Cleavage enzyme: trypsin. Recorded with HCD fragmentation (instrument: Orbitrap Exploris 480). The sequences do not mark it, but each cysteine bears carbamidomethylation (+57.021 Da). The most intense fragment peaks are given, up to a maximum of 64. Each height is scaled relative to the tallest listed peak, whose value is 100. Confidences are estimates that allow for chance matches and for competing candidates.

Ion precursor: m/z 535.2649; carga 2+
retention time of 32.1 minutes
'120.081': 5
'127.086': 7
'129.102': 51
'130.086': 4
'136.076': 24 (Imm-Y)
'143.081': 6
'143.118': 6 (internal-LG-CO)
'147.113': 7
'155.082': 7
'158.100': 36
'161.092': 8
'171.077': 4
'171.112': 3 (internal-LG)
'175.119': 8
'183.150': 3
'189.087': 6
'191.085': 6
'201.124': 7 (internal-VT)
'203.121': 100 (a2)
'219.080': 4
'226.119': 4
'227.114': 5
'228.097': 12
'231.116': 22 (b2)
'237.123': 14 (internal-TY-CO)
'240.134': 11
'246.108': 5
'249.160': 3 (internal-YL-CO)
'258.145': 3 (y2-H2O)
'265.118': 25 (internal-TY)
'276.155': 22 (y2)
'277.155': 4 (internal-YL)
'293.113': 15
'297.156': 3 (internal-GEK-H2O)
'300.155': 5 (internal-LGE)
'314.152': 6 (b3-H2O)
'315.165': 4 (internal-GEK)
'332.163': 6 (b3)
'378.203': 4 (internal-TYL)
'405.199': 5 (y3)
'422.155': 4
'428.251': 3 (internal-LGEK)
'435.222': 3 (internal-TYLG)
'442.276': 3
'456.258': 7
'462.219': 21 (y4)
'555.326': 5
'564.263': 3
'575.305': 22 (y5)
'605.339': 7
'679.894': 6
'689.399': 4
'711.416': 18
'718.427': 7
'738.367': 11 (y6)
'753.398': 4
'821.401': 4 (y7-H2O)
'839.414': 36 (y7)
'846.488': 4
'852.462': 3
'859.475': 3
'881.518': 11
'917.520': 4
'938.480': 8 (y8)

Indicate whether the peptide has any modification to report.
None.

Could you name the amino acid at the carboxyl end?
E = glutamate.

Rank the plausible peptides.
MVTYLGEKE (99%)

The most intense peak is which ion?
Ion a2 is the peak at m/z 203.121: the first 2 residues (MV), charge 1+, minus CO.

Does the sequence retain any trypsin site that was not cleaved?
1 altogether: after K8.